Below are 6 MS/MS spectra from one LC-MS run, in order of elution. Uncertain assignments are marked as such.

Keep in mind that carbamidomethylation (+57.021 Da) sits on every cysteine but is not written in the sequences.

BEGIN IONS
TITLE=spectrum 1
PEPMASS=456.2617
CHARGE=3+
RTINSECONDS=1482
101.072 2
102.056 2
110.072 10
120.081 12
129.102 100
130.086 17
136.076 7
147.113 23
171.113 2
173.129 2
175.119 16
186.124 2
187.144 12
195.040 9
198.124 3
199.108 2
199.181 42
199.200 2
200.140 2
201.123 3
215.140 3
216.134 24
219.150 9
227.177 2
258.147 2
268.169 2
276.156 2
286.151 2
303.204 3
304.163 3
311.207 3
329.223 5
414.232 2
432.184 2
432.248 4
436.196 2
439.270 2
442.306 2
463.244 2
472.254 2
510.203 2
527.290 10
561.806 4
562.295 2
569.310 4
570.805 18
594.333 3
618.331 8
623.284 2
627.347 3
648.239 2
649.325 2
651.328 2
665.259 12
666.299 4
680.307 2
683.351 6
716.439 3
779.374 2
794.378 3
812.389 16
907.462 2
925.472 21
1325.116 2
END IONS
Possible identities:
* IISKIENHEGVK, 99%
Ions assigned: 102.06 is immonium E; 110.07 is immonium H; 129.10 is y1-H2O; 130.09 is y1-NH3; 147.11 is y1; 173.13 is int(IS-CO); 198.12 is int(SK-H2O); 199.18 is a2; 201.12 is int(IS); 216.13 is int(SK); 227.18 is b2; 303.20 is y3; 311.21 is int(ISK-H2O); 329.22 is int(ISK); 414.23 is y4-H2O; 432.25 is y4; 442.31 is b4; 463.24 is y8²⁺; 527.29 is y9²⁺; 561.81 is y10-H2O²⁺; 562.30 is y10-NH3²⁺; 569.31 is y5; 570.81 is y10²⁺; 618.33 is y11-H2O²⁺; 627.35 is y11²⁺; 683.35 is y6; 794.38 is y7-H2O; 812.39 is y7; 907.46 is y8-H2O; 925.47 is y8

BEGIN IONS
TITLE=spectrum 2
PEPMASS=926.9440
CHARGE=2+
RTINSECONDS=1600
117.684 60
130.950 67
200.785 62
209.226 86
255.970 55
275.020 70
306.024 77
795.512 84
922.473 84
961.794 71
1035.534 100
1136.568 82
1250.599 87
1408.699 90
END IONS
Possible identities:
* GMQGASANTLNSETSTKR, 60%
* something else, 40%
Ions assigned: 922.47 is y8; 1035.53 is y9; 1136.57 is y10; 1408.70 is y13

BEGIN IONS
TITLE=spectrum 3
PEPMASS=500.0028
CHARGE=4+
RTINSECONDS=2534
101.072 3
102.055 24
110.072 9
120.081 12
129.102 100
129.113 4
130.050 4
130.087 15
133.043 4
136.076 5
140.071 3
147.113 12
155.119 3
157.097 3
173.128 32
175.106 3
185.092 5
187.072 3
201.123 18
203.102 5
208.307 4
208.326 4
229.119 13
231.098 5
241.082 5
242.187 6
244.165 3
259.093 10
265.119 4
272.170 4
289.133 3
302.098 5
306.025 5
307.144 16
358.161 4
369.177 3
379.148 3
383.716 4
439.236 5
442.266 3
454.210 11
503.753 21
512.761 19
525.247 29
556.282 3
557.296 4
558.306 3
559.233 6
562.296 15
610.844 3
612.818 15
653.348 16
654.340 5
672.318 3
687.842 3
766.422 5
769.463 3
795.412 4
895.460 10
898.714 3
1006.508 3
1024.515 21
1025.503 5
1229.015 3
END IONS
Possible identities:
* LKDGEETTVEEIKAFCK, 99%
Ions assigned: 102.06 is immonium E; 120.08 is immonium F; 129.10 is y1-H2O; 130.09 is y1-NH3; 133.04 is immonium C(cam); 147.11 is y1; 173.13 is int(TV-CO); 175.11 is int(TT-CO); 185.09 is int(TT-H2O); 187.07 is int(GE); 201.12 is int(TV); 203.10 is int(TT); 229.12 is int(VE); 231.10 is int(ET); 241.08 is int(EE-H2O); 242.19 is b2; 259.09 is int(EE); 289.13 is y2-H2O; 302.10 is int(DGE); 307.14 is y2; 358.16 is int(VEE); 383.72 is y6²⁺; 439.24 is y7-H2O²⁺; 442.27 is int(EIKA); 454.21 is y3; 503.75 is y8-H2O²⁺; 512.76 is y8²⁺; 525.25 is y4; 562.30 is y9²⁺; 612.82 is y10²⁺; 653.35 is y5; 654.34 is y11-H2O²⁺; 672.32 is b6; 766.42 is y6; 895.46 is y7; 1006.51 is y8-H2O; 1024.52 is y8

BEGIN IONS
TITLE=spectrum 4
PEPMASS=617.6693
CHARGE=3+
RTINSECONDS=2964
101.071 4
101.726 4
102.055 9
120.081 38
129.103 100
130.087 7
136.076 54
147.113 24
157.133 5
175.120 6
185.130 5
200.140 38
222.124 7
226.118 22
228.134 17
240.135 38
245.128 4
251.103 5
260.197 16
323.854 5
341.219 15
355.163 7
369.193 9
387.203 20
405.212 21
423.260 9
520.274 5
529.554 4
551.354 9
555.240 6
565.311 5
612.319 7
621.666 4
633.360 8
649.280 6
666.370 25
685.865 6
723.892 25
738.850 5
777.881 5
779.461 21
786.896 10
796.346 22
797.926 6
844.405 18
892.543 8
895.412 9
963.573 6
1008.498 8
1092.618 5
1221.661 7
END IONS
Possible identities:
* EKFPQEEAIIDKYIK, 99%
Ions assigned: 101.07 is immonium Q; 102.06 is a1; 120.08 is immonium F; 129.10 is y1-H2O; 130.09 is y1-NH3; 136.08 is immonium Y; 147.11 is y1; 226.12 is int(PQ); 240.14 is b2-H2O; 245.13 is int(FP); 260.20 is y2; 387.20 is b3-H2O; 405.21 is b3; 423.26 is y3; 520.27 is int(IDKY); 551.35 is y4; 555.24 is int(PQEEA); 612.32 is b5-H2O; 666.37 is y5; 723.89 is y12²⁺; 779.46 is y6; 892.54 is y7; 963.57 is y8; 1092.62 is y9; 1221.66 is y10
Probable co-eluting peptide: NILVFGEDGSGK (2+), giving 228.13 is b2; 341.22 is b3; 796.35 is y8; 895.41 is y9; 1008.50 is y10

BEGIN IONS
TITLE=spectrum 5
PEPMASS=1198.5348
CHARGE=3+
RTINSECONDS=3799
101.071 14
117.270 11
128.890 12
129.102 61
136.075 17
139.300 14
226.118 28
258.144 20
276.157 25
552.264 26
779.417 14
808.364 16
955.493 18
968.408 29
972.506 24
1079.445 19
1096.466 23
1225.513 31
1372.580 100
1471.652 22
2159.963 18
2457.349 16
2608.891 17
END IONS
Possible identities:
* SLKELDQGTPQYMENMEQVFEQCQQFEEK, 90%
Ions assigned: 101.07 is immonium Q; 129.10 is y1-H2O; 136.08 is immonium Y; 226.12 is int(PQ); 258.14 is y2-H2O; 276.16 is y2; 552.26 is y4; 968.41 is y7; 972.51 is b9; 1079.45 is y8-NH3; 1096.47 is y8; 1225.51 is y9; 1372.58 is y10; 1471.65 is y11

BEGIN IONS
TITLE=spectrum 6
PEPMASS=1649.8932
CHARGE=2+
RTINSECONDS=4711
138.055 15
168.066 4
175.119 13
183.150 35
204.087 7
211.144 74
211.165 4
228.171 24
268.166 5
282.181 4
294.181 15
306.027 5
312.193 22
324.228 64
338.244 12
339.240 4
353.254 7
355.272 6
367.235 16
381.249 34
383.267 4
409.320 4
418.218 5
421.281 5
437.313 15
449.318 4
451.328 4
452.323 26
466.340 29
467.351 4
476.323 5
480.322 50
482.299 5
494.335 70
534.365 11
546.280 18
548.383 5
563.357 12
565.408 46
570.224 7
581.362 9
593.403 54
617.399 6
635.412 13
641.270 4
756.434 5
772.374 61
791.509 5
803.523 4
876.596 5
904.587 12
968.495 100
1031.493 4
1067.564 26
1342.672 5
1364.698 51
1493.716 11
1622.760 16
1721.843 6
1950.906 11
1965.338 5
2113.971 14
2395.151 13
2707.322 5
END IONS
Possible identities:
* LGVPLLPLTPAIYTGAVEEPAEVPVPEQGWR, 90%
Ions assigned: 175.12 is y1; 282.18 is int(PAI); 294.18 is int(PVP); 312.19 is int(PLT); 324.23 is int(PLL); 339.24 is a4; 367.24 is b4; 418.22 is y3; 421.28 is int(PLLP); 437.31 is int(LLPL); 452.32 is a5; 480.32 is b5; 534.37 is int(PLLPL); 546.28 is y4; 565.41 is a6; 593.40 is b6; 635.41 is int(PLLPLT); 772.37 is y6; 876.60 is a9; 904.59 is b9; 968.50 is y8; 1067.56 is y9; 1364.70 is y12; 1721.84 is y15

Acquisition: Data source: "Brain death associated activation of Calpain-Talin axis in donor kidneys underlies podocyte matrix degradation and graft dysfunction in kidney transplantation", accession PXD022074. Sample source (organism): Homo sapiens. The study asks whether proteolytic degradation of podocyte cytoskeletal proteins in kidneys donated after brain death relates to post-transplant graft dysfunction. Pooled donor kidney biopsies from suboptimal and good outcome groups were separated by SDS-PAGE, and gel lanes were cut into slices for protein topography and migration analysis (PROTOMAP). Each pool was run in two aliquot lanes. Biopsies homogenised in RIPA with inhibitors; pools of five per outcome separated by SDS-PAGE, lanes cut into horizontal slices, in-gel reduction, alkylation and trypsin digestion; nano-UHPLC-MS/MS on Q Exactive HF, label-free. The sample: run type: fraction series; material: kidney cortex biopsy, pooled; fraction: gel slice 12. The peptides come from proteins digested with trypsin. Analysis was carried out on Q Exactive HF.